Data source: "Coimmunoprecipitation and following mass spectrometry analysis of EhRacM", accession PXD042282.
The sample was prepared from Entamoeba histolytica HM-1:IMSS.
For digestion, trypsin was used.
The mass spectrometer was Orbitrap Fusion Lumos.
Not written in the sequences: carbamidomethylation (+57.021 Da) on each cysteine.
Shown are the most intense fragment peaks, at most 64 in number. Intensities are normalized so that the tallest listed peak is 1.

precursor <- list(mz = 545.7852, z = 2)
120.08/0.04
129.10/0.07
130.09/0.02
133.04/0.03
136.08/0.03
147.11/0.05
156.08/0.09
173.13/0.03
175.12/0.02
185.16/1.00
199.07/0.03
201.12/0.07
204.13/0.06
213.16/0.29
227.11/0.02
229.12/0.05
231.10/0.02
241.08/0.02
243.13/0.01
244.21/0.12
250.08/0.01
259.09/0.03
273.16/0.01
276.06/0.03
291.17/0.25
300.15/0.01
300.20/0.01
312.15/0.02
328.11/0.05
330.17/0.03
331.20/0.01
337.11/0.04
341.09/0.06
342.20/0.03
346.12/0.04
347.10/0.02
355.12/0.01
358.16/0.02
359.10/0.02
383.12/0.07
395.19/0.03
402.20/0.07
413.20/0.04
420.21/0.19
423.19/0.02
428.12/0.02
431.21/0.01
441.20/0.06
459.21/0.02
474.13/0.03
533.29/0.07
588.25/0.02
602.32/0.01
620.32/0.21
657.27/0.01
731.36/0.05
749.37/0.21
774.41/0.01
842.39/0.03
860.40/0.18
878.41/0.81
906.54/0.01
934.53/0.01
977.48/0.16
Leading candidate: LVEESIESGK [confident, 99%]
Molecular formula: C46H79N11O19
Calculated monoisotopic mass: 1089.5554 Da
Error: +0.4 ppm
Explained intensity: 81%
Bond coverage: 9 of 9
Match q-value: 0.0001
Residues whose order the peaks leave open: none
Peak annotations:
- 147.11: y1
- 204.13: y2
- 291.17: y3
- 420.21: y4
- 533.29: y5
- 620.32: y6
- 749.37: y7
- 878.41: y8
- 977.48: y9
- 213.16: b2
- 342.20: b3
- 129.10: y1-H2O
- 130.09: y1-NH3
- 273.16: y3-H2O
- 402.20: y4-H2O
- 602.32: y6-H2O
- 731.36: y7-H2O
- 860.40: y8-H2O
- 185.16: a2
- 173.13: internal-SI-CO
- 201.12: internal-SI
- 229.12: internal-VE
- 231.10: internal-EE-CO
- 241.08: internal-EE-H2O
- 243.13: internal-IE
- 259.09: internal-EE
- 312.15: internal-ESI-H2O
- 328.11: internal-EES-H2O
- 330.17: internal-ESI
- 346.12: internal-EES
- 358.16: internal-VEE
- 459.21: internal-EESI